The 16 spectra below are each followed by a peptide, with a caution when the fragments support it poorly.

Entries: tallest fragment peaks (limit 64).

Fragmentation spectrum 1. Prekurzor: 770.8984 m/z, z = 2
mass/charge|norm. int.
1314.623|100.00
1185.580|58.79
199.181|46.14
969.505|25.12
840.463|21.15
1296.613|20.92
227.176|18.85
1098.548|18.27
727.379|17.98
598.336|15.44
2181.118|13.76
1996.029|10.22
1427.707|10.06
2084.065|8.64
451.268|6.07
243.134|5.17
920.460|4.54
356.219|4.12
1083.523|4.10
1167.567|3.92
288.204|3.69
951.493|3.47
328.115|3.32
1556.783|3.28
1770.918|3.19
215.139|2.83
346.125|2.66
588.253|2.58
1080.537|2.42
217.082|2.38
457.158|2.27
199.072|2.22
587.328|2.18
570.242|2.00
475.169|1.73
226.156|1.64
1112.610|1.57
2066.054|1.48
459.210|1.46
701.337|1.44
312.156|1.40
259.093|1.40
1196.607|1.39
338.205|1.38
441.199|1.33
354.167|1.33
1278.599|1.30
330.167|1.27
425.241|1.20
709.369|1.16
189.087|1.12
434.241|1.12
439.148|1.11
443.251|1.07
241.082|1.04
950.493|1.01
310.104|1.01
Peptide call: IIESEELEFYIR (99%)
Modifications: none
Molecular formula: C71H109N15O23
Precursor error: +0.1 ppm
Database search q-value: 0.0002
Source protein: Nucleoporin NIC96 (NIC96, P34077)
Precursor neutral mass: 1539.782 Da
Interpreted peaks: y10+ 1314.623; y9+ 1185.580; a2+ 199.181; y7+ 969.505; y6+ 840.463; y10-H2O+ 1296.613; b2+ 227.176; y8+ 1098.548; y5+ 727.379; y4+ 598.336; y11+ 1427.707; y3+ 451.268; IE internal 243.134; b3+ 356.219; y9-H2O+ 1167.567; y2+ 288.204; y7-H2O+ 951.493; ESE-H2O internal 328.115; IE-CO internal 215.139; ESE internal 346.125; y8-H2O+ 1080.537; ES internal 217.082; ES-H2O internal 199.072; ESEE internal 475.169; IESE internal 459.210; b6+ 701.337; IES-H2O internal 312.156; EE internal 259.093; b3-H2O+ 338.205; IES internal 330.167; b4-H2O+ 425.241; y5-H2O+ 709.369; ES-CO internal 189.087; y3-NH3+ 434.241; b4+ 443.251; EE-H2O internal 241.082

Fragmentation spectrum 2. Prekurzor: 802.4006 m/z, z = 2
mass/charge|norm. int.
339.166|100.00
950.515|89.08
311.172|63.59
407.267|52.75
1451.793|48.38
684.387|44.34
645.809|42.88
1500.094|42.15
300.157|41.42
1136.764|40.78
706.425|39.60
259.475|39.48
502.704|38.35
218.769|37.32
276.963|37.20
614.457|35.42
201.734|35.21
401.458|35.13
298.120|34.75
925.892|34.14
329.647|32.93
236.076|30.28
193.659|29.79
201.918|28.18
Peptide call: [Gln->pyro-Glu]-QNLEWNMANLLFK (90%)
Modifications: cyclisation to pyroglutamate on the N-terminus
Molecular formula: C74H110N18O20S
Precursor error: +0.1 ppm
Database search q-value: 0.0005
Source protein: DNA-directed RNA polymerase III subunit RPC3 (RPC82, P32349)
Precursor neutral mass: 1602.787 Da
Interpreted peaks: b3+ 339.166; y8+ 950.515; a3+ 311.172; y3+ 407.267

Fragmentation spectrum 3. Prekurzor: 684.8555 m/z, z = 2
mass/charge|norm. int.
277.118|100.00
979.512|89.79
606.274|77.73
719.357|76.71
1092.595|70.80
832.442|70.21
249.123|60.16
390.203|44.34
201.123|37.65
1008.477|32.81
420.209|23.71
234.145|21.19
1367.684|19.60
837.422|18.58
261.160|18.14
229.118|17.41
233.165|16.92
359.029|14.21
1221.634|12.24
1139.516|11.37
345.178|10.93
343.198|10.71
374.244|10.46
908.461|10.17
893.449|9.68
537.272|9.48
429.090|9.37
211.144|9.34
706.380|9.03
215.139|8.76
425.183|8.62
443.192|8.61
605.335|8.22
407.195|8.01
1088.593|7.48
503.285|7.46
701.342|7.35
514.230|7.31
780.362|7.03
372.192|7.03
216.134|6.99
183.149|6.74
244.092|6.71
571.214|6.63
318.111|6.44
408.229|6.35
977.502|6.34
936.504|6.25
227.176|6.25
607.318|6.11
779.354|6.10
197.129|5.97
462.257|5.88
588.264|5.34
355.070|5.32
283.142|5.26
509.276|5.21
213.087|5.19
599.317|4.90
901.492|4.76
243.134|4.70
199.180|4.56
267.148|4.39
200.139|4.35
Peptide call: FELFLLGEGESK (99%)
Modifications: none
Molecular formula: C64H97N13O20
Precursor error: -0.6 ppm
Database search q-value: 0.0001
Source protein: DNA-directed RNA polymerase II subunit RPB11 (RPB11, P38902)
Precursor neutral mass: 1367.696 Da
Interpreted peaks: b2+ 277.118; y9+ 979.512; y6+ 606.274; y7+ 719.357; y10+ 1092.595; y8+ 832.442; a2+ 249.123; b3+ 390.203; y4+ 420.209; y2+ 234.145; LF internal 261.160; LF-CO internal 233.165; y11+ 1221.634; y3-H2O+ 345.178; LFL internal 374.244; b4+ 537.272; EL-CO internal 215.139; ELFL internal 503.285; y7-H2O+ 701.342; b3-H2O+ 372.192; y2-H2O+ 216.134; GEG internal 244.092; LL internal 227.176; y6-H2O+ 588.264; a4+ 509.276; EL internal 243.134; LL-CO internal 199.180

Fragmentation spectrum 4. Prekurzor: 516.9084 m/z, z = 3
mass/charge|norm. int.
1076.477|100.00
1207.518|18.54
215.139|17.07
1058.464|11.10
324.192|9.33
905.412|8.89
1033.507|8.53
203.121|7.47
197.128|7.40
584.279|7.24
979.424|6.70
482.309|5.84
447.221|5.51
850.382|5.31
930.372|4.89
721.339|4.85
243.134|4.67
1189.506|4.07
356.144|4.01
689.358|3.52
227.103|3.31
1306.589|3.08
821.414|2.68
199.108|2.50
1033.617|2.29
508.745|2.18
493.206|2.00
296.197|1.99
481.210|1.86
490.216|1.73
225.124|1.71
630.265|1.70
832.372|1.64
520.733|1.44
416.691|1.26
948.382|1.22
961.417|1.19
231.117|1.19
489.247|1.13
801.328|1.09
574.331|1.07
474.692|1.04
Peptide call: EIVMPEEHHGNEK (99%)
Modifications: none
Molecular formula: C65H101N19O23S
Precursor error: -0.3 ppm
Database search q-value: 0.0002
Source protein: ARF guanine-nucleotide exchange factor 2 (GEA2, P39993)
Precursor neutral mass: 1547.703 Da
Interpreted peaks: y9+ 1076.477; y10+ 1207.518; a2+ 215.139; y9-H2O+ 1058.464; b3-H2O+ 324.192; VM-CO internal 203.121; y5+ 584.279; y8+ 979.424; y4+ 447.221; y7+ 850.382; y6+ 721.339; b2+ 243.134; y10-H2O+ 1189.506; PEE internal 356.144; PE internal 227.103; y11+ 1306.589; PE-CO internal 199.108; PEEH internal 493.206; y8-H2O++ 481.210; y8++ 490.216; b2-H2O+ 225.124; PEEHH internal 630.265; y7-H2O+ 832.372; y7-H2O++ 416.691; y8-H2O+ 961.417; VM internal 231.117

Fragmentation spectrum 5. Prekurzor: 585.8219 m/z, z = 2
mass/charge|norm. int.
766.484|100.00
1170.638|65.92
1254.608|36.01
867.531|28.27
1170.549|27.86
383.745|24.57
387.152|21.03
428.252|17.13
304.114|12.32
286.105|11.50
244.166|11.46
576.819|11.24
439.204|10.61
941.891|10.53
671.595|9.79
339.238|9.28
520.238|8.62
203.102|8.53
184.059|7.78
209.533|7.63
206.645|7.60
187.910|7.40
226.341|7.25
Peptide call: SDTTPIKPSPK (90%)
Modifications: none
Molecular formula: C51H87N13O18
Precursor error: +0.0 ppm
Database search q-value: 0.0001
Source protein: Protein DSF2 (DSF2, P38213)
Precursor neutral mass: 1169.629 Da
Interpreted peaks: y7+ 766.484; p+ 1170.638; y8+ 867.531; y7++ 383.745; b4-H2O+ 387.152; y4+ 428.252; b3+ 304.114; b3-H2O+ 286.105; y2+ 244.166; p-H2O++ 576.819; PIK internal 339.238; TT internal 203.102

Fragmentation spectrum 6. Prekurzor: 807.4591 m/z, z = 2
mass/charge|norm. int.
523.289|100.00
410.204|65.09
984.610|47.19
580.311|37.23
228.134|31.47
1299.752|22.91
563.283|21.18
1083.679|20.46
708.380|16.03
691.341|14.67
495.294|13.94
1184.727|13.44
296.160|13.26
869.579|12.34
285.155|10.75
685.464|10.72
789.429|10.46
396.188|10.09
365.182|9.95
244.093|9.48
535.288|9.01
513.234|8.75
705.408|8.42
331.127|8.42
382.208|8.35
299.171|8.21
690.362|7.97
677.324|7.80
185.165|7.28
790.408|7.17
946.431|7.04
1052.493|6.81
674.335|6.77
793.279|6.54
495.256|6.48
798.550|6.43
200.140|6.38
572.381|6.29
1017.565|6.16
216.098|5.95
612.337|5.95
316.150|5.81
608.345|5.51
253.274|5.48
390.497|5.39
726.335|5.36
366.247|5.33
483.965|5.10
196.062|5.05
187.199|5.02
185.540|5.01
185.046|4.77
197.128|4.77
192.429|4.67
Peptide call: VSQDTVDALLQAILK (99%)
Modifications: none
Molecular formula: C71H124N18O24
Precursor error: +0.0 ppm
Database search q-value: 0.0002
Source protein: Protein virilizer (VIR1, P53185)
Precursor neutral mass: 1612.904 Da
Interpreted peaks: y9+ 984.610; y12+ 1299.752; y10+ 1083.679; y11+ 1184.727; y8+ 869.579; y6+ 685.464; b5-H2O+ 513.234; y13-H2O++ 705.408; SQD internal 331.127; y7+ 798.550; y5+ 572.381; DTV internal 316.150

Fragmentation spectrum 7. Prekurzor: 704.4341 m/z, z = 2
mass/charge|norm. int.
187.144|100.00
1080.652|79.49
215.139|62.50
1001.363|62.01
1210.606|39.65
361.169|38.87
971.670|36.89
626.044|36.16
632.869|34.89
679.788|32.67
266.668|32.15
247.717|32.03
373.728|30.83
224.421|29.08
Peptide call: TIIFQILTFIAK (60%)
Precursor neutral mass: 1406.854 Da
Interpreted peaks: a2+ 187.144; y9+ 1080.652; b2+ 215.139

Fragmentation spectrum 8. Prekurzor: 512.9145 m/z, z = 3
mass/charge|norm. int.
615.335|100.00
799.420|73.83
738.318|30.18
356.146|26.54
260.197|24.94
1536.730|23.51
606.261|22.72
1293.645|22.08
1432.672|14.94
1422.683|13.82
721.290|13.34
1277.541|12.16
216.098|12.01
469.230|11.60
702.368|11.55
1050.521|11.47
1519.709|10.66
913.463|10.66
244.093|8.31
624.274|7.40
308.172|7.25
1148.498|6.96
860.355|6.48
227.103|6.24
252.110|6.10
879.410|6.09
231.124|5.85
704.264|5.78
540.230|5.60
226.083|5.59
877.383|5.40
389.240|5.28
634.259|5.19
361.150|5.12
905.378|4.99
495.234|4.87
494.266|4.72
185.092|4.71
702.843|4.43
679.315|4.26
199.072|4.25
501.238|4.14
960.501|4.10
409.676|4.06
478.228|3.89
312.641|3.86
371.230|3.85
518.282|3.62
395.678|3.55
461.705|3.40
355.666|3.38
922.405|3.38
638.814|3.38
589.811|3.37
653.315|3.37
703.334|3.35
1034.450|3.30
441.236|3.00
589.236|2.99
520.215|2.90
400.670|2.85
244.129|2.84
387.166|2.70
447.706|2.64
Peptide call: NEDKHNPSPEEIK (99%)
Modifications: none
Molecular formula: C64H101N19O25
Precursor error: +0.0 ppm
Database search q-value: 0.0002
Source protein: Casein kinase I homolog HRR25 (HRR25, P29295)
Precursor neutral mass: 1535.722 Da
Interpreted peaks: y5+ 615.335; y7+ 799.420; b6+ 738.318; PEE internal 356.146; y2+ 260.197; p+ 1536.730; b5-H2O+ 606.261; y11+ 1293.645; y12+ 1422.683; b6-NH3+ 721.290; b11+ 1277.541; a2+ 216.098; PEEI internal 469.230; y6+ 702.368; y9+ 1050.521; y8+ 913.463; b2+ 244.093; b5+ 624.274; y5++ 308.172; b10+ 1148.498; PE internal 227.103; HN internal 252.110; PSPEE internal 540.230; b2-H2O+ 226.083; y3+ 389.240; b6-NH3++ 361.150; b8-NH3+ 905.378; DKHN internal 495.234; PS internal 185.092; y12-H2O++ 702.843; b7-NH3++ 409.676; b5++ 312.641; y3-H2O+ 371.230; y4+ 518.282; b8++ 461.705; b8+ 922.405; y11-NH3++ 638.814; y10++ 589.811; PSPEEI internal 653.315; y12-NH3++ 703.334; DK internal 244.129

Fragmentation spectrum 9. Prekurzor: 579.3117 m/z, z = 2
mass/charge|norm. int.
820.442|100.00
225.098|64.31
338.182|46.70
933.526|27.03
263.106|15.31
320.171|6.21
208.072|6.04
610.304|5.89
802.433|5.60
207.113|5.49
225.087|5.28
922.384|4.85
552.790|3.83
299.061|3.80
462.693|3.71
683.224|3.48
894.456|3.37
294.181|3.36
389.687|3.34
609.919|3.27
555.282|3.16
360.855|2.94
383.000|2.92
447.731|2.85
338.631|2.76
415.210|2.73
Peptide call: SHLPISSTSTK (90%)
Modifications: none
Molecular formula: C49H84N14O18
Precursor error: +0.0 ppm
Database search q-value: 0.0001
Source protein: Transcriptional regulatory protein TOD6 (TOD6, P34219)
Precursor neutral mass: 1156.609 Da
Interpreted peaks: y8+ 820.442; b2+ 225.098; b3+ 338.182; y9+ 933.526; b3-H2O+ 320.171; y6+ 610.304; y8-H2O+ 802.433

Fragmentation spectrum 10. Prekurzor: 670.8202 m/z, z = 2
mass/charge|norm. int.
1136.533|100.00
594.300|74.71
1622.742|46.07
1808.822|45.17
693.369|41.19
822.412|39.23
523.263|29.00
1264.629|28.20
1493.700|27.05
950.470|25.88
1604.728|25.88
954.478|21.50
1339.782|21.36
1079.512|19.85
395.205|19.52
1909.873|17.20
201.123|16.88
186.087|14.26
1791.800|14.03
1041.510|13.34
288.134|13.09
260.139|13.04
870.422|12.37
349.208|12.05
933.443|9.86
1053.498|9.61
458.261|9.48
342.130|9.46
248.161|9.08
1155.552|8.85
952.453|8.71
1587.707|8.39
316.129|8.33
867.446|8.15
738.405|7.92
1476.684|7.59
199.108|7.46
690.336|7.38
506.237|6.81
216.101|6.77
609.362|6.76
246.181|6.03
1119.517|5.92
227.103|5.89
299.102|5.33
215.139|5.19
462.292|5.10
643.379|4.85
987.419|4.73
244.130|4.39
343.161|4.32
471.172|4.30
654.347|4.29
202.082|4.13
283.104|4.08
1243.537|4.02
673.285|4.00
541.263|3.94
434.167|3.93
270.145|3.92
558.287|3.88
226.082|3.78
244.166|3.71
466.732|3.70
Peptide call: ANNSSEEFLTTK (90%)
Modifications: none
Molecular formula: C56H89N15O23
Precursor error: +0.2 ppm
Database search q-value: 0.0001
Source protein: Uncharacterized protein YBR225W (YBR225W, P38321)
Precursor neutral mass: 1339.626 Da
Interpreted peaks: y8+ 954.478; b2+ 186.087; y9+ 1041.510; y3+ 349.208; y2+ 248.161; y10+ 1155.552; y7+ 867.446; y6+ 738.405; y5+ 609.362; y4+ 462.292; b3-NH3+ 283.104

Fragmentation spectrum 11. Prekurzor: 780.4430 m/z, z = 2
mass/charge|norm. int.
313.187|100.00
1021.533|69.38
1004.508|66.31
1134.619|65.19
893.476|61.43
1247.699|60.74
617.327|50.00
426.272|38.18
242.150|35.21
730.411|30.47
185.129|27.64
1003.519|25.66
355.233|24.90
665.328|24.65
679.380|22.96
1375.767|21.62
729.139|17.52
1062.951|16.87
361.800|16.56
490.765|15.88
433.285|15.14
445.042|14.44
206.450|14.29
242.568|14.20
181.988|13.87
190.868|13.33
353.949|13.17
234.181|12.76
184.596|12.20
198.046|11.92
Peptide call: AIQLLQYLGALDNK (99%)
Modifications: none
Molecular formula: C71H118N18O21
Precursor error: -0.3 ppm
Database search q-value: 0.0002
Source protein: Probable ATP-dependent RNA helicase DHR1 (ECM16, Q04217)
Precursor neutral mass: 1558.871 Da
Interpreted peaks: b3+ 313.187; y9+ 1021.533; y9-NH3+ 1004.508; y10+ 1134.619; y8+ 893.476; y11+ 1247.699; y6+ 617.327; b4+ 426.272; IQ internal 242.150; y7+ 730.411; b2+ 185.129; y9-H2O+ 1003.519; IQL internal 355.233; y12-H2O++ 679.380; y12+ 1375.767

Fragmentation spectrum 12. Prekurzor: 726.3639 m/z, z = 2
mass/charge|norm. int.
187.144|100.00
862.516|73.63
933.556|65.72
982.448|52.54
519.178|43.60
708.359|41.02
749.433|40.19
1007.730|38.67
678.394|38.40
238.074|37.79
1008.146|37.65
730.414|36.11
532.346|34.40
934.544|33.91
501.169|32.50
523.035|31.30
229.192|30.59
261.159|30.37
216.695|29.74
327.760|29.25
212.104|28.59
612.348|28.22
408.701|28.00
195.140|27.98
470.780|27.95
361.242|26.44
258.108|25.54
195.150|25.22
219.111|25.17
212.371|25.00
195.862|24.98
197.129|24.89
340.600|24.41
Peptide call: [Acetyl]-MDTEALANYLLR (90%)
Modifications: acetylation on the N-terminus
Molecular formula: C63H102N16O21S
Precursor error: +0.4 ppm
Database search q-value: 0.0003
Source protein: Inner kinetochore subunit WIP1 (WIP1, Q2V2P8)
Precursor neutral mass: 1450.713 Da
Interpreted peaks: y7+ 862.516; y8+ 933.556; b4+ 519.178; y6+ 749.433; y5+ 678.394; b4-H2O+ 501.169

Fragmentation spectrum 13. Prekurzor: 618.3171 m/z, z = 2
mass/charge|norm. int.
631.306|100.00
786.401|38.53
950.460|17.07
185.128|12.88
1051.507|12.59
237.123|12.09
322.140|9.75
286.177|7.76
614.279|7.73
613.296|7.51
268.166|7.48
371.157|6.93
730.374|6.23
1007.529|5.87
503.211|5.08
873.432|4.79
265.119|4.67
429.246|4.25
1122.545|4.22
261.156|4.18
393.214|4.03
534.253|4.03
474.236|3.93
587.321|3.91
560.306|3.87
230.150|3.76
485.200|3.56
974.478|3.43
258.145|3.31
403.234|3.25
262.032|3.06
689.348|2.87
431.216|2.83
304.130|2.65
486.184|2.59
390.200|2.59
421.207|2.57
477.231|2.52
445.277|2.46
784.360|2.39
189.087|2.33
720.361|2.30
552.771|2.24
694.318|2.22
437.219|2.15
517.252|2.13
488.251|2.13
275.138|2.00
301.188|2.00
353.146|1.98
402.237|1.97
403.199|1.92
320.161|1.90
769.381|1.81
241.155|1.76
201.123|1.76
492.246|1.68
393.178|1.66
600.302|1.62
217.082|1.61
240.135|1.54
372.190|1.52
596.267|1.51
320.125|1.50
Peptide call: LATYGVPGSENK (99%)
Modifications: none
Molecular formula: C54H86N14O19
Precursor error: +0.2 ppm
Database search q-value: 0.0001
Source protein: Mediator of RNA polymerase II transcription subunit 5 (NUT1, P53114)
Precursor neutral mass: 1234.620 Da
Interpreted peaks: y6+ 631.306; y9+ 950.460; b2+ 185.128; y10+ 1051.507; TY-CO internal 237.123; TYG internal 322.140; b3+ 286.177; y6-NH3+ 614.279; y6-H2O+ 613.296; b3-H2O+ 268.166; PGSE internal 371.157; y7+ 730.374; TY internal 265.119; y11+ 1122.545; y2+ 261.156; y5+ 534.253; b6-H2O+ 587.321; PGSEN internal 485.200; TYG-H2O internal 304.130; y3+ 390.200; TYGV internal 421.207; y4+ 477.231; SE-CO internal 189.087; y11-H2O++ 552.771; y10-H2O++ 517.252; b5-H2O+ 488.251; YGV internal 320.161; y8-H2O+ 769.381; ATYG internal 393.178; SE internal 217.082; y3-H2O+ 372.190

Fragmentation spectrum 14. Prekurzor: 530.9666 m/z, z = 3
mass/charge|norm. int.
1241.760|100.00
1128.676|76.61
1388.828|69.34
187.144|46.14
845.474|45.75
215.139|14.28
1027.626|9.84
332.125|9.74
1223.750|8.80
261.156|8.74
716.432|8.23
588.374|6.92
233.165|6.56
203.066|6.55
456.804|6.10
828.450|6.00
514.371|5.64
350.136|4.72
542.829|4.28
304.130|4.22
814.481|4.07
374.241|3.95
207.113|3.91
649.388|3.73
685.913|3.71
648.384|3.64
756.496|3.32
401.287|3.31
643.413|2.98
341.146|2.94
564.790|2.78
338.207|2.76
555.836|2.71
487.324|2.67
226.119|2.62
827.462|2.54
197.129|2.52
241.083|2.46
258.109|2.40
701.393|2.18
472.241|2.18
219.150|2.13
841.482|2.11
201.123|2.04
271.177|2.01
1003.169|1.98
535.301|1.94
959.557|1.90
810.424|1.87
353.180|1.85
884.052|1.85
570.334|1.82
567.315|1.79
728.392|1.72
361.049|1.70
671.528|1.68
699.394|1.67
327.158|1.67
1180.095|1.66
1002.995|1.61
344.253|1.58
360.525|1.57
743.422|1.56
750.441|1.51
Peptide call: DSFLTDRLELLLR (99%)
Modifications: none
Molecular formula: C71H119N19O22
Precursor error: +0.2 ppm
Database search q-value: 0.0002
Source protein: DNA-directed RNA polymerase I subunit RPA135 (RPA135, P22138)
Precursor neutral mass: 1589.878 Da
Interpreted peaks: y10+ 1241.760; y9+ 1128.676; y11+ 1388.828; LT-CO internal 187.144; LT internal 215.139; y8+ 1027.626; b3-H2O+ 332.125; y10-H2O+ 1223.750; b2+ 203.066; y7++ 456.804; y4+ 514.371; b3+ 350.136; y11-H2O++ 685.913; y6+ 756.496; y3+ 401.287; y5+ 643.413; y9-H2O++ 555.836; LT-H2O internal 197.129; y2-NH3+ 271.177

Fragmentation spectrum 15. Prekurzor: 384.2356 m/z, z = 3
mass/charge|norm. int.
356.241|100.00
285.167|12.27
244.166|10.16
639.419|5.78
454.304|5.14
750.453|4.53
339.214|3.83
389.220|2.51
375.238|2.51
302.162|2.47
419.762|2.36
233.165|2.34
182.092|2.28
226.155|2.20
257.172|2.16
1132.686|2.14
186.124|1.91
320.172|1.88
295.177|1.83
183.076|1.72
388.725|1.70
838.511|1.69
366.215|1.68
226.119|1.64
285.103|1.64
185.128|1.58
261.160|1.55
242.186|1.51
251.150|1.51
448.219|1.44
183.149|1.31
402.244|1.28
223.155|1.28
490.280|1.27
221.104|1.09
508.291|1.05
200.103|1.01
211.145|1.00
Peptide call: QALAQGKPLPK (99%)
Modifications: none
Molecular formula: C52H91N15O14
Precursor error: -1.8 ppm
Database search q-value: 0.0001
Source protein: U3 small nucleolar ribonucleoprotein protein IMP4 (IMP4, P53941)
Precursor neutral mass: 1149.685 Da
Interpreted peaks: y2+ 244.166; y6+ 639.419; y4+ 454.304; y7-NH3+ 750.453; b8-NH3++ 389.220; y8++ 419.762; b2-H2O+ 182.092; y2-H2O+ 226.155; b3-H2O+ 295.177; b2-NH3+ 183.076; b8-H2O++ 388.725; y8+ 838.511; b4-H2O+ 366.215; b2+ 200.103

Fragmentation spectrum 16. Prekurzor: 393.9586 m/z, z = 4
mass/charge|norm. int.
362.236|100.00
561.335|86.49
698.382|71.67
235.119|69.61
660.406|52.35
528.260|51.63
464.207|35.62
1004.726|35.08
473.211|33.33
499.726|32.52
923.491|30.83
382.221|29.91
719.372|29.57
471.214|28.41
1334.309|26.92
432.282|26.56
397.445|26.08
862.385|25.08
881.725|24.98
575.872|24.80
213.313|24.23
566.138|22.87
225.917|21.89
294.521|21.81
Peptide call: LSPHTNPQHETAIK (90%)
Modifications: none
Molecular formula: C68H109N21O22
Precursor error: -0.2 ppm
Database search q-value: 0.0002
Source protein: NGG1-interacting factor 3 (NIF3, P53081)
Precursor neutral mass: 1571.805 Da
Interpreted peaks: y5+ 561.335; y6+ 698.382; y8+ 923.491; y4+ 432.282

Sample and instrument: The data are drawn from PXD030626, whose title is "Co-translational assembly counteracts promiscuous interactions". Sample origin: Saccharomyces cerevisiae. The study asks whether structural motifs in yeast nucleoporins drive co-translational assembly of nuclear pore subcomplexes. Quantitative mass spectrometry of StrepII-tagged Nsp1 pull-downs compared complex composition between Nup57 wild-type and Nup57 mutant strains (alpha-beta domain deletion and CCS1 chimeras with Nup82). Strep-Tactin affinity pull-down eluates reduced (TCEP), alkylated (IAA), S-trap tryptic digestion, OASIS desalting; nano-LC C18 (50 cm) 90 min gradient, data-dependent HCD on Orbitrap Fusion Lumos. The digestion used trypsin. Acquired on Orbitrap Fusion Lumos. Processing: isotope clusters collapsed and converted to charge 1; other peaks left as measured.